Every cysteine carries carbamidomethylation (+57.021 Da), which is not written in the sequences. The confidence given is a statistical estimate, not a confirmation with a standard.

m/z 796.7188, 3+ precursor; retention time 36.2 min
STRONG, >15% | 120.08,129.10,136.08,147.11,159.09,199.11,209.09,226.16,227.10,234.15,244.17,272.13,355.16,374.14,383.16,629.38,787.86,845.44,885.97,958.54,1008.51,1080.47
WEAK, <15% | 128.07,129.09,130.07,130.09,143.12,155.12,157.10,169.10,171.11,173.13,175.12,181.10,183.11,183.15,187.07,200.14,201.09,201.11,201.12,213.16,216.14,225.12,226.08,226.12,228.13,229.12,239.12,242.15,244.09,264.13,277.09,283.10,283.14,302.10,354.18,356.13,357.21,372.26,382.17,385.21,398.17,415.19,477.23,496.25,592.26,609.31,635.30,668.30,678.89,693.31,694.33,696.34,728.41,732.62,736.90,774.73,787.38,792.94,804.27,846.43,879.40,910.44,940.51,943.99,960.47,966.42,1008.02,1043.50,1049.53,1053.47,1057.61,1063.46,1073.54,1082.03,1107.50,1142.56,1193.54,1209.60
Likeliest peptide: [Delta:H(2)C(2)]-EAM[Oxidation]EDGEIDGNKVTLDWAKPK, 85%
Mods: an acetaldehyde adduct on the N-terminus and oxidation on M3 | Theoretical neutral mass: 2387.1315 Da | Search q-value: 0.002 | Taxon: Homo sapiens | Observed mass: 2387.135 Da | Order taken from the database: E1-A2, E4-D5, G6-E7, I8-D9, G10-K12, T14-D16, W17-A18
Fragment matches: 129.10 y1-H2O | 244.17 y2 | 199.11 a2 | 227.10 b2 | 147.11 y1 | 374.14 b3 | 1008.51 y18²⁺+i | 226.16 y2-H2O | 159.09 immonium W | 958.54 y8 | 885.97 y16²⁺ | 209.09 b2-H2O | 629.38 y5 | 1008.02 y18²⁺ | 356.13 b3-H2O | 1057.61 y9 | 130.09 y1-NH3 | 678.89 y12²⁺ | 128.07 a1 | 302.10 int. EDG | 804.27 b7 | 372.26 y3 | 792.94 y14²⁺ | 415.19 int. DGNK

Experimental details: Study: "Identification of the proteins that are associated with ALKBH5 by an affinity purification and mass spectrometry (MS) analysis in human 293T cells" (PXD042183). Sample from Homo sapiens. The sample: strain: HEK293T; material: nuclear extract; genotype: overexpression of HA-tagged ALKBH5; treatment: anti-HA affinity purification (bait HA-ALKBH5); medium: DMEM with 10% fetal bovine serum; extract: anti-HA immunoprecipitate, in-gel. Proteolytic enzyme: trypsin. Spectra from Q Exactive, fragmentation method HCD.